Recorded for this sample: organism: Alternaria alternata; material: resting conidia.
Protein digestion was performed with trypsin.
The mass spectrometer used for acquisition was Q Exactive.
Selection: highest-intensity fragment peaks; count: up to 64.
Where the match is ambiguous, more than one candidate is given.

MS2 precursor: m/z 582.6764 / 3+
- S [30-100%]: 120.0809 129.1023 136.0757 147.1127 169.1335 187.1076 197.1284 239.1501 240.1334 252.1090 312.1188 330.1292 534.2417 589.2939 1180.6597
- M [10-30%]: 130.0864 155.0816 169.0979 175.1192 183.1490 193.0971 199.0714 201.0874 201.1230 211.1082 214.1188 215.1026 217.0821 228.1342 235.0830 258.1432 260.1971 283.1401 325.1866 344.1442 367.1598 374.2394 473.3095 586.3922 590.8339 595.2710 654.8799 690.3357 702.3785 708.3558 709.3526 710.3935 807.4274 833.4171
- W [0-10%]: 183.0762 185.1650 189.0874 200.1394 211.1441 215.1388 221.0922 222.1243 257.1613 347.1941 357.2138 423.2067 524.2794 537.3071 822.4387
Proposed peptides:
1. IPVQKPGPDEVLVNIK (prob. 0.99)
Calculated monoisotopic mass: 1745.0087 Da
Mass error: -0.8 ppm
Cleavages seen: 8 of 15
Neutral mass: 1745.007 Da
Annotation: 147.1127 -> y1 | 260.1971 -> y2 | 374.2394 -> y3 | 473.3095 -> y4 | 586.3922 -> y5 | 1180.6597 -> y11 | 590.8339 -> y11++ | 654.8799 -> y12++ | 211.1441 -> b2 | 129.1023 -> y1-H2O | 130.0864 -> y1-NH3 | 357.2138 -> y3-NH3 | 710.3935 -> y13-NH3++ | 183.1490 -> a2